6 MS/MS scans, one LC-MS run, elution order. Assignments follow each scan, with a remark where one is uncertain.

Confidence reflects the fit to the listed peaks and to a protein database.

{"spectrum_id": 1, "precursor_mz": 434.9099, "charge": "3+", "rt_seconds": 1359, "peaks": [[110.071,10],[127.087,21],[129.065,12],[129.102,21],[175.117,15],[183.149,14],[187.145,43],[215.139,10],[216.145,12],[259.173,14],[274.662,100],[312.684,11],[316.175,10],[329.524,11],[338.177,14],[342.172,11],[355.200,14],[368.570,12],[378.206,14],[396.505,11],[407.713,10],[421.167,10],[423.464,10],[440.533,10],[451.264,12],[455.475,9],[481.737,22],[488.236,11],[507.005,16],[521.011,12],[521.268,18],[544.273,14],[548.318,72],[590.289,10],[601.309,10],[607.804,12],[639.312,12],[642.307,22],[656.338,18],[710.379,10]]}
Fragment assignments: b2 (129.065) | y1 (175.117) | y4++ (274.662) | y2 (338.177) | b8++ (378.206) | y3 (451.264) | y4 (548.318) | b7-NH3 (639.312) | b7 (656.338)
Peptide: AGAVEK(+43.01)GVPLYR - tentative, 55%; else (+43.01)-AGAVEKGVPLYR - doubtful, 30%

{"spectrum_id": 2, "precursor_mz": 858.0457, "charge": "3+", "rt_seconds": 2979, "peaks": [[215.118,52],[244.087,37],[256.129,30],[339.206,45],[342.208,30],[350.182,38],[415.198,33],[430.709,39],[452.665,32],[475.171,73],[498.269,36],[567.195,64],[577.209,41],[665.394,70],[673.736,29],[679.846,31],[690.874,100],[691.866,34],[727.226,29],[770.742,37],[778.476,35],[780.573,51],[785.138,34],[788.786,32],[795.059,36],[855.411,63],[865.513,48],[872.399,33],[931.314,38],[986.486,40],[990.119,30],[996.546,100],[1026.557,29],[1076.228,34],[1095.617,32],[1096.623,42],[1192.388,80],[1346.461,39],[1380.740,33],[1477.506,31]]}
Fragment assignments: TPG internal (256.129) | b5 (567.195) | y5 (665.394) | b12++ (673.736) | y12++ (690.874) | b6 (727.226) | y6 (778.476) | b14++ (788.786) | y7 (865.513) | b8 (931.314) | y8 (996.546) | y9 (1095.617) | y9 iso1 (1096.623) | b10 (1192.388) | b12 (1346.461) | y12 (1380.740) | b13 (1477.506)
Peptide: C(+39.99)HGTQC(+57.02)GFC(+57.02)TPGMVMSIYTLLR - doubtful, 35%

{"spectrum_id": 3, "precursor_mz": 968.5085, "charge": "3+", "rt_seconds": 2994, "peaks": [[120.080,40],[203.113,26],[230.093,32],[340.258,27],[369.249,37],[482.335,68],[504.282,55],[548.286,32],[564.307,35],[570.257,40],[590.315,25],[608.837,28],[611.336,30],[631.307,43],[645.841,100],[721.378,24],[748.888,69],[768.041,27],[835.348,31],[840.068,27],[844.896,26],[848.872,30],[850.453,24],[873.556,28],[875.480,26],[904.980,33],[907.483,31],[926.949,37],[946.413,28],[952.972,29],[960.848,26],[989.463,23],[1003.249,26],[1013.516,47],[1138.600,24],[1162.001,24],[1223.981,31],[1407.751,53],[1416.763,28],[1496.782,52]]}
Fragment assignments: -
Peptide: unidentified

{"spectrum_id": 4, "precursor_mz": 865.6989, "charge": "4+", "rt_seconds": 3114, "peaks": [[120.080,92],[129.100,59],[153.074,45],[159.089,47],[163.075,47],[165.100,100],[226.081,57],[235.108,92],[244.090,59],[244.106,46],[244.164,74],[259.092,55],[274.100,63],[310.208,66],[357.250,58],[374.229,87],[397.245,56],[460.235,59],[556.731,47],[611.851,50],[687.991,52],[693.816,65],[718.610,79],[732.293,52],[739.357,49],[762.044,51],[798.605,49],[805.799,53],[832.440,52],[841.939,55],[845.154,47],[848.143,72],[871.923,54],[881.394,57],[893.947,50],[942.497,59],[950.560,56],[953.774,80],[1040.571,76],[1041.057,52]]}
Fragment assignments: immonium F (120.080) | a1 (153.074) | immonium W (159.089) | y2 (244.164) | y3 (357.250) | VPSI internal (397.245) | b8++ (460.235) | b13++ (739.357) | b7 (832.440) | y15-NH3++ (841.939) | b16-H2O++ (871.923) | y17++ (942.497) | y19++ (1040.571)
Peptide: (+43.01)-HPQELLASADFQPVPSIVGVNNNEFGWLIPK - doubtful, 25%

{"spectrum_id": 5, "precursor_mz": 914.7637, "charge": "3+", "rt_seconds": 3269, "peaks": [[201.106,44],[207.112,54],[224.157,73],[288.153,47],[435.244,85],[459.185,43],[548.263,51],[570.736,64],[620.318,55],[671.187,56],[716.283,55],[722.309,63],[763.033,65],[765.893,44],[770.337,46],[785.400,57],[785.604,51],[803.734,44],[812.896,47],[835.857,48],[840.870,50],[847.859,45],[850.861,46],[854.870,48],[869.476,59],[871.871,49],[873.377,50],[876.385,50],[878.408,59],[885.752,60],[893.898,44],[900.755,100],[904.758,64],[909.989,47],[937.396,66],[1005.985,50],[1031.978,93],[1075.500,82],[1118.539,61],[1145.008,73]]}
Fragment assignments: -
Peptide: unassigned

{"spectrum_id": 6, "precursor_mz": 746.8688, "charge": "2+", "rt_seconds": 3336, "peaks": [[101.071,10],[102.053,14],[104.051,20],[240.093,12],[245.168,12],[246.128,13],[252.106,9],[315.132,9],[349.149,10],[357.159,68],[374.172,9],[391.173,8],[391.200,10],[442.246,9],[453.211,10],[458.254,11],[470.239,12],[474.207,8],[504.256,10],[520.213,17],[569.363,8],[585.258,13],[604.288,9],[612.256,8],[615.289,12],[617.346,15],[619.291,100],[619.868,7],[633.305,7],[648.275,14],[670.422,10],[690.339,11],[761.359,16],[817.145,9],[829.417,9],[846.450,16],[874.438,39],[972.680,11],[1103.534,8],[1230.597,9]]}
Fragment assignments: a1 (101.071) | immonium M (104.051) | PMQ internal (357.159) | y3-NH3 (374.172) | FGW internal (391.173) | y3 (391.200) | IPMQ internal (470.239) | FGWL internal (504.256) | y5 (619.291) | b5 (648.275) | b6 (761.359) | a7 (846.450) | b7 (874.438) | b10 (1230.597)
Peptide: QEFGWLIPMQLM - leaning, 75%

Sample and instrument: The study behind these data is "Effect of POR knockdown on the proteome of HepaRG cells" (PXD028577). In terms of species, the sample is from Homo sapiens. Protease used: trypsin. Which instrument? 6550 iFunnel Q-TOF LC/MS.